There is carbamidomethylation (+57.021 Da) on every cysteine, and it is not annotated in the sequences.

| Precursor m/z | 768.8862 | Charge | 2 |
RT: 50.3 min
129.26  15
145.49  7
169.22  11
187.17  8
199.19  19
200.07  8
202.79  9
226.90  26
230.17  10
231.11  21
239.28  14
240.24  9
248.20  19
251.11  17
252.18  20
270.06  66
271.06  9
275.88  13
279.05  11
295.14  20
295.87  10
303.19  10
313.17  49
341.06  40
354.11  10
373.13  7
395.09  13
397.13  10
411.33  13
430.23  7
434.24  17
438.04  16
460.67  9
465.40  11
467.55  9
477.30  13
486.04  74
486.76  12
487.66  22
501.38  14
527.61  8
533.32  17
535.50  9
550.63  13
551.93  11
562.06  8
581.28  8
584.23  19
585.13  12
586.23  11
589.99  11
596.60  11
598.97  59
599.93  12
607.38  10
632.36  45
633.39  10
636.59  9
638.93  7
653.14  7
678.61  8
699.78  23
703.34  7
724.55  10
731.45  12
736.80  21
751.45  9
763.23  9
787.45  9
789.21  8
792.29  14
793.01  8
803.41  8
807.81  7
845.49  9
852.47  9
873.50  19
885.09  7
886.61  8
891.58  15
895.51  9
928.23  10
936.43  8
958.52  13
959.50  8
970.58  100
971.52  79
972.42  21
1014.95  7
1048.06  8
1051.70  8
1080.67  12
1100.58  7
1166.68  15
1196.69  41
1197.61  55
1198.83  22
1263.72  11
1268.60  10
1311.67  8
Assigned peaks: y10 at 970.58, y10 iso1 at 971.52, y10 2+ at 486.04, b3 at 270.06, y12 2+ at 598.97, a4 at 313.17, y12 at 1196.69, b4 at 341.06, b3-H2O at 252.18, y9 at 873.50, b5 at 438.04, y3 at 303.19, b8-H2O at 703.34
Leading candidate: DGPAPEPGTEVIAGAR (prob. 99%)
Formula: C65H105N19O24
Calculated mass: 1535.7580 Da
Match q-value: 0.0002
Neutral mass: 1535.758 Da
Order taken from the database: D1-P3, G8-A13, G14-R16

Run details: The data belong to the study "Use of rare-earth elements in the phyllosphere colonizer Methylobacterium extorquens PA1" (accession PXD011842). The analysed material came from Methylorubrum extorquens PA1. Recorded for this sample: strain: PA1; material: bacterial cells; setting: in planta (Arabidopsis thaliana phyllosphere). Proteins were proteolysed with trypsin. Recorded with HCD fragmentation (instrument: Orbitrap Fusion). Low-resolution MS/MS; allow 0.5 m/z on fragment masses.